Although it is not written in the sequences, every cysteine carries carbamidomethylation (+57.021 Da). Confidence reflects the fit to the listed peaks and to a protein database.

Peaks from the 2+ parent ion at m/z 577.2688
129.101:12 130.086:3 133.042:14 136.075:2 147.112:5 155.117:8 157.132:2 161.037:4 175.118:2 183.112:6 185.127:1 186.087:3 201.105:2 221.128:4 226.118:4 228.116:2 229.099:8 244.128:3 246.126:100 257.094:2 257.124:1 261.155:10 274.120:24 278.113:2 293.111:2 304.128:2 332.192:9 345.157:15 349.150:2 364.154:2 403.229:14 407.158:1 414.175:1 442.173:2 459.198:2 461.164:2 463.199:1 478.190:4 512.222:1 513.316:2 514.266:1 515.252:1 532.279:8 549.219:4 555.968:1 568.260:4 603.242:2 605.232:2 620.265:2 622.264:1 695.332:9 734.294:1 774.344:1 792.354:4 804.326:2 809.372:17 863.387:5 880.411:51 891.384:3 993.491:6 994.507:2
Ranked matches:
- CLANYEAANK (prob. 0.99)
Modifications: only the fixed ones
Molecular formula: C48H76N14O17S
Precursor error: -0.3 ppm
Bond coverage: 9 of 9
Neutral mass: 1152.523 Da
Order not fixed by the main ion series: none
Ion assignments:
mz,ion
246.126,a2
880.411,y8
274.120,b2
809.372,y7
345.157,b3
403.229,y4
133.042,a1
129.101,y1-H2O
261.155,y2
695.332,y6
332.192,y3
532.279,y5
993.491,y9
147.112,y1
863.387,y8-NH3
478.190,int ANYE
792.354,y7-NH3
568.260,precursor-H2O 2+
186.087,int AN
244.128,y2-NH3
130.086,y1-NH3
136.075,imm(Y)
459.198,b4
804.326,b7-H2O
605.232,b5-NH3
278.113,int NY
442.173,b4-NH3
293.111,int YE
349.150,int ANY
157.132,int LA-CO
622.264,b5
185.127,int LA
514.266,y5-H2O
515.252,y5-NH3
257.124,int AAN

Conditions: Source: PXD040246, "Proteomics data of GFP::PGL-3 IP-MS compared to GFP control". Source species: Caenorhabditis elegans. Experimental condition: material: embryos; treatment: heat stress (26 °C); extract: GFP-Trap immunoprecipitation. The peptides come from proteins digested with trypsin. Instrument: Orbitrap Exploris 480 (fragmentation by HCD).